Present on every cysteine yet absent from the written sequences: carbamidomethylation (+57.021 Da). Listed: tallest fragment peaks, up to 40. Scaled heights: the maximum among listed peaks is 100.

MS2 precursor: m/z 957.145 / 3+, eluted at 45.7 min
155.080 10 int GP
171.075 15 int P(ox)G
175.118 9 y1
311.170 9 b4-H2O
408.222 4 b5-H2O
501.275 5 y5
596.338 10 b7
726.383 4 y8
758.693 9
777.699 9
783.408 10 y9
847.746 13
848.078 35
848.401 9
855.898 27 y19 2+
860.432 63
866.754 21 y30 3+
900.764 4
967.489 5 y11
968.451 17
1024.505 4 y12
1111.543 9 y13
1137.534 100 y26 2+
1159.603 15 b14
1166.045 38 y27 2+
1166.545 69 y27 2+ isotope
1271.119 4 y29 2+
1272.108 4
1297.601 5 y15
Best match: GLTGPIGPP(ox)GPAGAP(ox)GDKGESGPSGPAGPTGAR
Assignment confidence: 0.35
Measured neutral mass: 2868.413 Da

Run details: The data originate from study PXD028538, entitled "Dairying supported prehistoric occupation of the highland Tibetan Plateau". Recorded for this sample: extract: SP3 protein extraction, tryptic peptides. Digestion enzyme: trypsin. Run on Q Exactive.